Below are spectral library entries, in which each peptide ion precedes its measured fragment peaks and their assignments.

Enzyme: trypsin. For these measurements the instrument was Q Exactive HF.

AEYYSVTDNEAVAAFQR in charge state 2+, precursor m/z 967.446
175.118	20	y1+
201.087	28	b2+
364.148	25	b3+
369.175	20	?
450.246	19	y3+
592.319	31	y5+
691.387	23	y6+
746.342	24	?
1005.500	26	y9+
1120.551	30	y10+
1121.534	24	?
1221.589	100	y11+
1222.577	71	?
1407.672	68	y13+
1408.693	26	?
Certainty: confident

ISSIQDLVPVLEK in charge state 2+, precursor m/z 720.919
155.118	6	?
160.744	3	?
169.133	5	int. VP-CO
173.129	39	a2+
183.113	15	b2-H2O+
197.128	14	int. VP
201.123	21	b2+
216.097	4	int. QD-CO
218.009	3	?
242.149	4	int. IQ
243.133	4	int. LE
244.092	5	int. QD
252.133	19	?
258.144	6	y2-H2O+
270.144	52	b3-H2O+
276.155	8	y2+
288.154	13	b3+
310.211	6	int. LVP
329.183	6	int. SIQ
357.175	14	int. IQD
373.243	5	?
389.240	15	y3+
439.255	17	int. PVLE
444.210	5	int. SIQD
511.798	5	y9-H2O++
585.360	100	y5+
684.426	17	y6+
797.512	15	y7+
912.536	18	y8+
1023.571	6	y9-NH3+
1040.594	18	y9+
Certainty: confident